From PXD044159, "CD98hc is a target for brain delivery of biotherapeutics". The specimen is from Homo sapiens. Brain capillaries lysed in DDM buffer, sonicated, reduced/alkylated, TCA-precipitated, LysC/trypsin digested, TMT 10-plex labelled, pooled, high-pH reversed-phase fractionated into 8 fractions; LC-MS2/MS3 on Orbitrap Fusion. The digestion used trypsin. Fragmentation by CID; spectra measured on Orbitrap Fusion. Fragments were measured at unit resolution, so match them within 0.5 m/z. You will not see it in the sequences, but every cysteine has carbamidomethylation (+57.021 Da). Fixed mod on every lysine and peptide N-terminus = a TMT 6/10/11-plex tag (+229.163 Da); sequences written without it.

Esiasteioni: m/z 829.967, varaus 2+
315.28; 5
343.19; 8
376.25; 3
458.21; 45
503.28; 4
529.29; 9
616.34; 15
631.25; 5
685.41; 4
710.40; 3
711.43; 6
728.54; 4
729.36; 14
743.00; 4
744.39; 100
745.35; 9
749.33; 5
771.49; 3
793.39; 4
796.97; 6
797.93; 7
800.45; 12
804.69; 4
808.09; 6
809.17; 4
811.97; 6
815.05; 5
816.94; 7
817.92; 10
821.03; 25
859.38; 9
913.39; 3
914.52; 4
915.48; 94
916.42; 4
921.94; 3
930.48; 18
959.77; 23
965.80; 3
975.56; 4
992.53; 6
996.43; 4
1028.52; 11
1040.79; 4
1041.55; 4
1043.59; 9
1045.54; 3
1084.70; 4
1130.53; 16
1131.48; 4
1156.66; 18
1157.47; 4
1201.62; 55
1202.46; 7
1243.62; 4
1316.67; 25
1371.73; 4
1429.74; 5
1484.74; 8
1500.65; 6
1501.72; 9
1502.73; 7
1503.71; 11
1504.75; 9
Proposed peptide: LN(+0.98)ASIADLQSQLR
Reliability: very strong, 99%
Alternatives: nothing close
Backbone bonds with an ion: 12 of 12 | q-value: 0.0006 | From protein: Laminin subunit alpha-5 (LAMA5, O15230) | Protein positions: 2208-2220 | Order taken from the database: none
Assigned peaks: {"y4": 503.28, "y5": 631.25, "y6": 744.39, "y7": 859.38, "y8": 930.48, "y9": 1043.59, "y10": 1130.53, "y11": 1201.62, "y12": 1316.67, "b1": 343.19, "b2": 458.21, "b3": 529.29, "b4": 616.34, "b5": 729.36, "b6": 800.45, "b7": 915.48, "b8": 1028.52, "b9": 1156.66, "b10": 1243.62, "b11": 1371.73, "b12": 1484.74, "y8-17": 913.39, "b5-18": 711.43, "a1": 315.28, "precursor-18^2+": 821.03, "y6 13C": 745.35, "b7 13C": 916.42, "y10 13C": 1131.48, "b9 13C": 1157.47, "y11 13C": 1202.46}